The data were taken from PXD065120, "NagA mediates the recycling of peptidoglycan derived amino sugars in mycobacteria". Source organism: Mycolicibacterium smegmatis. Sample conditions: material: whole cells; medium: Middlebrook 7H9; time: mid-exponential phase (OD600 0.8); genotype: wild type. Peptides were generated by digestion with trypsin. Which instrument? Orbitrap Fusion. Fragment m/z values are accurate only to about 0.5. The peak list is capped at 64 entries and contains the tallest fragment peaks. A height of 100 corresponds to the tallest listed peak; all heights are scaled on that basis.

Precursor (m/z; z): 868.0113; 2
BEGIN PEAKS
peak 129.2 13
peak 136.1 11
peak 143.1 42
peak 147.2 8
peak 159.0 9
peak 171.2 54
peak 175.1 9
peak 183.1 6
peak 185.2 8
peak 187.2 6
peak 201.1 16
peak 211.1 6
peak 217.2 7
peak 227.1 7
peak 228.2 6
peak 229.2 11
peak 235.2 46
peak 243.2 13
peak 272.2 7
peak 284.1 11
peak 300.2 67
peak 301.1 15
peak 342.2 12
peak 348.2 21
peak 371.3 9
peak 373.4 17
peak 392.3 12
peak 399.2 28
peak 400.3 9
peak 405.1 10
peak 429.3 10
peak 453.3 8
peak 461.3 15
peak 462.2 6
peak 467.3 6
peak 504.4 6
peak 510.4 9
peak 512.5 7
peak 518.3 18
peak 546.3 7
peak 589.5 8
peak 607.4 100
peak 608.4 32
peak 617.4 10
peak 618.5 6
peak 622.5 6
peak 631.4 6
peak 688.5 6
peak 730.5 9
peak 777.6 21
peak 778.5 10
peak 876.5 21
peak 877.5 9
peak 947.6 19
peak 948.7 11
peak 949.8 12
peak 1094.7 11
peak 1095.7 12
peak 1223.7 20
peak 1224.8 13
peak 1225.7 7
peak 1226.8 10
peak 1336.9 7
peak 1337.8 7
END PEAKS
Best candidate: GIEVIEFAVGIPHLLK (confidence 0.99)
Mods: none
Monoisotopic mass: 1734.0080 Da
Precursor error: +0.0 ppm
Matched intensity: 59%
Cleavages seen: 12 of 15
From protein: methylmalonate-semialdehyde dehydrogenase (CoA acylating) (mmsA, I7F8Q0)
Protein positions: 106-121
Neutral mass: 1734.008 Da
Order not fixed by the main ion series: G1-I2, G10-I11
Peak assignments: 607.4 is y5, 300.2 is b3, 171.2 is b2, 143.1 is a2, 608.4 is y5+i, 399.2 is b4, 777.6 is y7, 876.5 is y8, 1223.7 is y11, 947.6 is y9, 373.4 is y3, 1224.8 is y11+i, 243.2 is y2-NH3, 129.2 is y1-H2O, 948.7 is y9+i, 1094.7 is y10, 778.5 is y7+i, 371.3 is a4, 510.4 is y4, 877.5 is y8+i, 400.3 is b4+i, 147.2 is y1, 589.5 is y5-H2O, 272.2 is a3, 512.5 is b5, 1225.7 is b12, 1336.9 is y12